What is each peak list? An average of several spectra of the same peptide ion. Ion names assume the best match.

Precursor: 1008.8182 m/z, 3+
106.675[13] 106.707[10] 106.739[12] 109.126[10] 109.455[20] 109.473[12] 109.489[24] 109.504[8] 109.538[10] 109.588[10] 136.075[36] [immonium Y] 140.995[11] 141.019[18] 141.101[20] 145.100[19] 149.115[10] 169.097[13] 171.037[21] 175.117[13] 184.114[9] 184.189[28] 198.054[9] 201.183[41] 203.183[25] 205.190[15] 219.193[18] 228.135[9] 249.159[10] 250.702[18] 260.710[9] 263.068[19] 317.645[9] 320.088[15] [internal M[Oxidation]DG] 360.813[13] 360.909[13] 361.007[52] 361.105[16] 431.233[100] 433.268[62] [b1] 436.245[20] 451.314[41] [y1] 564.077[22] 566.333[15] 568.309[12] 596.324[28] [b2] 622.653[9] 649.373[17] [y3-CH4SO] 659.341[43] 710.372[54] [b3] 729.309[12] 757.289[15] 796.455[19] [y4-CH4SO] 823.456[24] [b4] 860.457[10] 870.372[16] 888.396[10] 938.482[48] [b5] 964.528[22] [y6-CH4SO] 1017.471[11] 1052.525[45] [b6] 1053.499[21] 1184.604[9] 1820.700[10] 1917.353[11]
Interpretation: [iTRAQ8plex]-QYNLDNMM[Oxidation]DGFYIAPAFM[Oxidation]DK[iTRAQ8plex] - 45%; [iTRAQ8plex]-QYNLDNM[Oxidation]MDGFYIAPAFM[Oxidation]DK[iTRAQ8plex] - 45%
The fragments leave the site open.
Protein: Ribulose bisphosphate carboxylase/oxygenase activase, chloroplastic (RCA, P10896); Location: 121-140; Organism: Arabidopsis thaliana

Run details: The sample analysed here came from Arabidopsis thaliana. Acquired with HCD fragmentation.